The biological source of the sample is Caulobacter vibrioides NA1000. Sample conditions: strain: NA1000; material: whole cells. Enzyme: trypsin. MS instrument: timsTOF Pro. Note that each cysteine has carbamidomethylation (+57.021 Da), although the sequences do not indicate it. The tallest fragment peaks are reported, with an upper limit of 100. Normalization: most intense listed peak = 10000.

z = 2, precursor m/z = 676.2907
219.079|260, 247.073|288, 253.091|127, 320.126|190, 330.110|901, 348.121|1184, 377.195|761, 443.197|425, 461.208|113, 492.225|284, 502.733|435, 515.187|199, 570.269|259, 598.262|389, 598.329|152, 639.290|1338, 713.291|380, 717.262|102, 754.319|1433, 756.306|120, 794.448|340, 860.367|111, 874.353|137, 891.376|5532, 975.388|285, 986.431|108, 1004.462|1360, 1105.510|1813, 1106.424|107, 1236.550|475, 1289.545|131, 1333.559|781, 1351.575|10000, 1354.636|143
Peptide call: DMTIHDFDMAR
Match probability: 0.99
Mods: none
Calculated mass: 1350.5697 Da
Precursor mass error: -2.1 ppm
Intensity explained: 94%
Protein: Myo-inositol 2-dehydrogenase IdhA (idhA, A0A0H3C7V9)
Residues: 169-179
Species: Caulobacter vibrioides
Measured neutral mass: 1350.567 Da
Order not shown by the fragments: A10-R11
Peak annotations: 1351.575 [precursor] | 891.376 [y7] | 1105.510 [y9] | 754.319 [y6] | 1004.462 [y8] | 639.290 [y5] | 348.121 [b3] | 330.110 [b3-H2O] | 377.195 [y3] | 1236.550 [y10] | 502.733 [y8^2+] | 443.197 [b4-H2O] | 598.262 [b5] | 713.291 [b6] | 247.073 [b2] | 975.388 [b8] | 492.225 [y4] | 219.079 [a2] | 570.269 [a5] | 515.187 [internal-HDFD] | 320.126 [a3] | 874.353 [y7-NH3] | 253.091 [internal-HD] | 461.208 [b4] | 860.367 [b7] | 1106.424 [b9]